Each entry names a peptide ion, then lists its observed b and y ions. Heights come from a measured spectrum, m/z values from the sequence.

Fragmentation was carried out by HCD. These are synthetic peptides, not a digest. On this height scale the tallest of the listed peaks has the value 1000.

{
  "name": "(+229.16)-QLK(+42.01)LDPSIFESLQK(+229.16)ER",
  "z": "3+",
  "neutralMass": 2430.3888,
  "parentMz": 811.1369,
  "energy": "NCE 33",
  "ions": [[1562.8740,10,"y11+"],[1265.7051,30,"y8+"],[1166.6982,20,"b8+"],[1129.1459,40,"b15++"],[1118.6367,20,"y7+"],[1053.6141,20,"b7+"],[1037.5909,50,"y15++"],[989.5941,20,"y6+"],[981.0489,40,"y14++"],[895.9962,30,"y13++"],[869.5294,470,"b5+"],[839.4541,40,"y12++"],[789.4780,20,"y4+"],[781.9406,1000,"y11++"],[754.5024,60,"b4+"],[689.8983,20,"y9++"],[661.4194,10,"y3+"],[641.4184,80,"b3+"],[633.3562,30,"y8++"],[559.8220,20,"y7++"],[527.3107,10,"b7++"],[495.3007,100,"y6++"],[483.7947,10,"b6++"],[471.3128,50,"b2+"],[435.2683,10,"b5++"],[358.2288,120,"b1+"],[321.2128,20,"b3++"],[175.1190,80,"y1+"],[120.0811,10,"Imm-F"]]
}

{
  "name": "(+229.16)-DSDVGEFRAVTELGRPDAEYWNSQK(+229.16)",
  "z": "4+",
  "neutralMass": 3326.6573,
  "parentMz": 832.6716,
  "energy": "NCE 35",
  "ions": [[1466.7113,37,"y10+"],[1254.6316,130,"y8+"],[1183.5945,37,"y7+"],[1097.0605,74,"y17++"],[1061.5420,37,"y16++"],[1054.5519,93,"y6+"],[1037.5238,74,"b17++"],[1012.0078,74,"y15++"],[995.1631,19,"y24+++"],[979.4570,56,"b7+"],[961.4839,56,"y14++"],[931.4839,37,"b15++"],[927.8101,167,"y22+++"],[913.1067,19,"b22+++"],[896.9626,74,"y13++"],[891.4886,130,"y5+"],[853.4333,74,"b14++"],[840.4206,37,"y12++"],[832.3886,426,"b6+"],[824.9226,74,"b13++"],[813.0660,19,"b20+++"],[768.3806,185,"b12++"],[758.7115,56,"b19+++"],[705.4092,296,"y4+"],[703.8593,37,"b11++"],[703.3460,185,"b5+"],[692.0182,444,"b17+++"],[653.3354,37,"b10++"],[646.3245,167,"b4+"],[621.3250,130,"b15+++"],[603.8013,37,"b9++"],[591.3663,333,"y3+"],[568.2827,185,"b8++"],[547.2561,1000,"b3+"],[504.3343,204,"y2+"],[432.2292,93,"b2+"],[376.2757,500,"y1+"],[345.1971,315,"b1+"]]
}

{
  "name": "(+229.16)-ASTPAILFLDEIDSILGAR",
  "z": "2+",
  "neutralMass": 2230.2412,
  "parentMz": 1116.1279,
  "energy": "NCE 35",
  "ions": [[1931.0485,100,"y18+"],[1742.9688,430,"y16+"],[1615.8781,130,"b13+"],[1574.8788,120,"y14+"],[1461.7948,290,"y13+"],[1387.7671,90,"b11+"],[1348.7107,250,"y12+"],[1258.7245,120,"b10+"],[1201.6423,150,"y11+"],[1143.6975,110,"b9+"],[1030.6134,160,"b8+"],[973.5313,380,"y9+"],[883.5450,280,"b7+"],[844.4887,120,"y8+"],[770.4610,390,"b6+"],[731.4046,120,"y7+"],[657.3769,440,"b5+"],[616.3777,1000,"y6+"],[489.2870,680,"b3+"],[388.2393,400,"b2+"],[301.2073,390,"b1+"],[175.1190,280,"y1+"]]
}

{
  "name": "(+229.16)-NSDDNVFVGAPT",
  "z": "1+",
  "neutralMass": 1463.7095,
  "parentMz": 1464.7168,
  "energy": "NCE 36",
  "ions": [[1248.6058,30,"b10+"],[1177.5687,140,"b9+"],[1120.5472,110,"b8+"],[1021.4788,440,"b7+"],[874.4104,610,"b6+"],[775.3420,1000,"b5+"],[661.2991,690,"b4+"],[546.2721,260,"b3+"],[431.2452,60,"b2+"],[344.2131,120,"b1+"],[217.1183,50,"y2+"]]
}

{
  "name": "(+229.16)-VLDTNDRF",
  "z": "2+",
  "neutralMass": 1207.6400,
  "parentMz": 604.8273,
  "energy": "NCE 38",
  "ions": [[887.4672,420,"b6+"],[880.4159,190,"y7+"],[772.4402,120,"b5+"],[767.3318,100,"y6+"],[658.3973,180,"b4+"],[652.3049,760,"y5+"],[557.3496,1000,"b3+"],[551.2573,30,"y4+"],[522.2878,200,"b7++"],[442.3227,270,"b2+"],[437.2143,40,"y3+"],[329.2386,550,"b1+"],[322.1874,840,"y2+"],[166.0863,100,"y1+"]]
}

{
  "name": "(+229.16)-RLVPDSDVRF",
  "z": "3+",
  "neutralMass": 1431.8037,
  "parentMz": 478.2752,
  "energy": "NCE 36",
  "ions": [[1012.5625,40,"b7+"],[934.4629,20,"y8+"],[835.3945,210,"y7+"],[810.5035,30,"b5+"],[738.3417,110,"y6+"],[623.3148,140,"y5+"],[598.4238,40,"b3+"],[556.3191,20,"b8++"],[536.2827,10,"y4+"],[506.7849,1000,"b7++"],[499.3554,20,"b2+"],[449.2714,50,"b6++"],[421.2558,520,"y3+"],[418.2009,30,"y7++"],[405.7554,390,"b5++"],[386.2713,40,"b1+"],[348.2419,20,"b4++"],[322.1874,20,"y2+"],[299.7155,60,"b3++"],[250.1813,50,"b2++"],[193.6393,150,"b1++"],[166.0863,30,"y1+"]]
}

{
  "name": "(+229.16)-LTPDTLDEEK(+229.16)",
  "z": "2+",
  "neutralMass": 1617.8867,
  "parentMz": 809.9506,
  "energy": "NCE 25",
  "ions": [[1175.5994,500,"y8+"],[963.5196,500,"y6+"],[656.3817,500,"b4+"],[634.3609,500,"y3+"],[444.3019,1000,"b2+"],[343.2543,500,"b1+"]]
}

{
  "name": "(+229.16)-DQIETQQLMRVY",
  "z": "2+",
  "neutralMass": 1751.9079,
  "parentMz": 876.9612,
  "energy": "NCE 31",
  "ions": [[1408.7253,430,"y11+"],[1316.6718,70,"b9+"],[1280.6667,190,"y10+"],[1185.6312,170,"b8+"],[1167.5826,330,"y9+"],[1072.5472,330,"b7+"],[1038.5400,320,"y8+"],[944.4886,210,"b6+"],[937.4924,80,"y7+"],[816.4301,160,"b5+"],[809.4338,70,"y6+"],[736.8901,1000,"b10++"],[715.3824,430,"b4+"],[681.3752,90,"y5+"],[586.3398,230,"b3+"],[568.2912,60,"y4+"],[473.2557,260,"b2+"],[437.2507,70,"y3+"],[345.1971,380,"b1+"],[281.1496,70,"y2+"],[182.0812,30,"y1+"]]
}

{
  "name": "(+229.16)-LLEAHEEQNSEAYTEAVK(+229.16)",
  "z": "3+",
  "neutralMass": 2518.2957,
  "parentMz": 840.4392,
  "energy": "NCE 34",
  "ions": [[1340.6896,100,"y10+"],[1226.6466,170,"y9+"],[1139.6146,210,"y8+"],[1051.5621,190,"b7+"],[1010.5720,450,"y7+"],[939.5349,750,"y6+"],[922.5195,310,"b6+"],[872.4230,150,"b13++"],[863.9203,60,"y13++"],[793.4769,310,"b5+"],[790.8914,780,"b12++"],[776.4716,940,"y5+"],[755.3727,700,"b11++"],[690.8515,380,"b10++"],[675.4238,540,"y4+"],[656.4180,670,"b4+"],[647.3354,730,"b9++"],[590.3140,660,"b8++"],[585.3809,360,"b3+"],[546.3813,780,"y3+"],[526.2847,750,"b7++"],[475.3441,540,"y2+"],[461.7634,550,"b6++"],[456.3383,120,"b2+"],[397.2421,390,"b5++"],[376.2757,1000,"y1+"],[343.2543,150,"b1+"]]
}